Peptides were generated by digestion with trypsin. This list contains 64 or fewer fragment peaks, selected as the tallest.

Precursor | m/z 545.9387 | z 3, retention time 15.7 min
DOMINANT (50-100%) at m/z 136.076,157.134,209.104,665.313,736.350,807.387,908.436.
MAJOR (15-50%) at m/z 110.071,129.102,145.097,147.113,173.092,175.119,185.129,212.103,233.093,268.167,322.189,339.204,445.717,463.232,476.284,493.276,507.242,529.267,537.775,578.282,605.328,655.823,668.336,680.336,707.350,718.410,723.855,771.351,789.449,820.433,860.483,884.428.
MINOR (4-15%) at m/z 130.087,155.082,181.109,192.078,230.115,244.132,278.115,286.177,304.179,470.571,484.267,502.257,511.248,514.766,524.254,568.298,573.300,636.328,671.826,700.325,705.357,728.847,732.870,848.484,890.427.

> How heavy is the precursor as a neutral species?
From (m/z − 1.00728) × 3 we get 1634.794 Da.

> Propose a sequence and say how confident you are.
ATQAEM[Oxidation]QAALESNKK
P(correct): 0.99
Not ruled out: none

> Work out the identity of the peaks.
129.102 = y1-H2O; 130.087 = y1-NH3; 145.097 = a2; 147.113 = y1; 155.082 = b2-H2O; 173.092 = b2; 476.284 = y4; 568.298 = y10^2+; 605.328 = y5; 668.336 = y12^2+; 718.410 = y6; 723.855 = y13-NH3^2+; 736.350 = b14-H2O^2+; 789.449 = y7; 860.483 = y8

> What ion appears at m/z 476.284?
m/z 476.284 is assigned as y4, that is, the last 4 residues (SNKK), charge 1+.

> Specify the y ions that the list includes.
y1, y4, y5, y6, y7, y8, y10 and y12.